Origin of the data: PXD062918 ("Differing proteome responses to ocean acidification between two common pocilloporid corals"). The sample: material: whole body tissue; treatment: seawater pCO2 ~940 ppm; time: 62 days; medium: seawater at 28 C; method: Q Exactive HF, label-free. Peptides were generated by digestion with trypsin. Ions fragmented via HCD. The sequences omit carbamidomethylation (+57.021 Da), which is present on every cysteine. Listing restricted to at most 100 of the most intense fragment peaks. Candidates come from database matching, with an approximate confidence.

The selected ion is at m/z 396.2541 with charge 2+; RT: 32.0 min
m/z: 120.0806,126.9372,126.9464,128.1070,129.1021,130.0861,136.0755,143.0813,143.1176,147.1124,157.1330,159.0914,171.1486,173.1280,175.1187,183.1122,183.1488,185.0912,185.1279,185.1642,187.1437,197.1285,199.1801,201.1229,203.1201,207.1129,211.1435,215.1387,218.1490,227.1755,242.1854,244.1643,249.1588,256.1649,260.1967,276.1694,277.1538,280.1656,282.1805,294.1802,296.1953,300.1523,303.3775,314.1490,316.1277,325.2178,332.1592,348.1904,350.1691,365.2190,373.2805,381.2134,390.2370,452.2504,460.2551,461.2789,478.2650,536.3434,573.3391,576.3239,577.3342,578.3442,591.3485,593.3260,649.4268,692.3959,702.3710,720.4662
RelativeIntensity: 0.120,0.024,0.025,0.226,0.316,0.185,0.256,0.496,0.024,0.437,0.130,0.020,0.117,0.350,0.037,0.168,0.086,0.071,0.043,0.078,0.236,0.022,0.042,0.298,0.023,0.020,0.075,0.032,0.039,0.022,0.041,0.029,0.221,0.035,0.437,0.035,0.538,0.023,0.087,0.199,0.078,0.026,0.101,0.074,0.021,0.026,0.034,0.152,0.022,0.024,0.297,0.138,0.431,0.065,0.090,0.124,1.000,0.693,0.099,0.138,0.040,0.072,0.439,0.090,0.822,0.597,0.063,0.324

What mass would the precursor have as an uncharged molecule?
790.494 Da, obtained as 2 × (m/z − 1.00728).

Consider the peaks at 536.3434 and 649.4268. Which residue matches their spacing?
The interval measures 113.0834 and matches leucine or isoleucine (L/I), residue mass 113.0841.

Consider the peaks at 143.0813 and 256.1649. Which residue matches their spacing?
Observed difference: 113.0836. Matching residue: leucine or isoleucine (L/I). Residue mass: 113.0841.

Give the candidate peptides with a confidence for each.
AALYLIK (firm, 98%)

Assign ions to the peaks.
129.1021 -> y1-H2O; 130.0861 -> y1-NH3; 136.0755 -> immonium Y; 143.0813 -> b2; 147.1124 -> y1; 242.1854 -> y2-H2O; 256.1649 -> b3; 260.1967 -> y2; 325.2178 -> y5(2+); 348.1904 -> ALY internal; 373.2805 -> y3; 390.2370 -> LYL internal; 536.3434 -> y4; 649.4268 -> y5; 720.4662 -> y6

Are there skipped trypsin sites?
Zero.

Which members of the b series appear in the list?
b2 and b3.

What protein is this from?
Cysteine synthase 1 (cysB, A0A2B4S2U9), residues 73 to 79.

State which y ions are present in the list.
y1, y2, y3, y4, y5 and y6.